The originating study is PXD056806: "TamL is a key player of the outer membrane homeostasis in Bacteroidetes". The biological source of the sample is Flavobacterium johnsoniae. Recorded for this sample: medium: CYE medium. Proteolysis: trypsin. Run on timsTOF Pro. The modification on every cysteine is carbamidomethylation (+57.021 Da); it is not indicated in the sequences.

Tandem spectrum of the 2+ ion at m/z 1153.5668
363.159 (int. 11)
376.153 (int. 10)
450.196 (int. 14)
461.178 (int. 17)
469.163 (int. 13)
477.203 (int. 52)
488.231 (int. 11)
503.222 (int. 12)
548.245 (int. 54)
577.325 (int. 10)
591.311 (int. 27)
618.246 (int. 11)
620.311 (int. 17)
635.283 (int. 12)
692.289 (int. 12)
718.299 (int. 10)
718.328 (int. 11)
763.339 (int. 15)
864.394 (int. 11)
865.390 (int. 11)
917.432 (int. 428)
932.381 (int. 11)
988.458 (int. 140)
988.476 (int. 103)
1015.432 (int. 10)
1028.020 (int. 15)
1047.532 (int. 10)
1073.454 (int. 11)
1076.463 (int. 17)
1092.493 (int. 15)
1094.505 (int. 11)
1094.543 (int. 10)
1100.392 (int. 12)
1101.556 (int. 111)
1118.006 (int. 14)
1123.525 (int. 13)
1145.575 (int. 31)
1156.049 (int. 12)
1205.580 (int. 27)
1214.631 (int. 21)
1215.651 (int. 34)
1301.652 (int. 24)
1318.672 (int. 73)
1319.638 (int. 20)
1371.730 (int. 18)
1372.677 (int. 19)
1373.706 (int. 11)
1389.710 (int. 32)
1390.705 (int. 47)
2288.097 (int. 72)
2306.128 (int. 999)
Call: TNFNASGATEVLLAPNDSEVTR, 0.99
Modified residues: none | Molecular formula: C97H156N28O37 | Precursor mass error: +0.2 ppm | Protein match: Iron complex outermembrane recepter protein (SAMN05444388_105210, A0A1M5P2F0) | Position in protein: 673-694 | Species: Flavobacterium johnsoniae | Specificity: one end was not made by the enzyme
Fragment annotation: 363.159 is b3, 477.203 is b4, 548.245 is b5, 591.311 is y5, 618.246 is b6-NH3, 635.283 is b6, 692.289 is b7, 763.339 is b8, 864.394 is b9, 865.390 is b9 13C, 917.432 is y8, 988.476 is y9, 1092.493 is b11, 1094.543 is y21-NH3++, 1101.556 is y10, 1205.580 is b12, 1214.631 is y11, 1301.652 is b13-NH3, 1318.672 is b13, 1372.677 is b14-NH3, 1389.710 is b14, 1390.705 is b14 13C, 2306.128 is p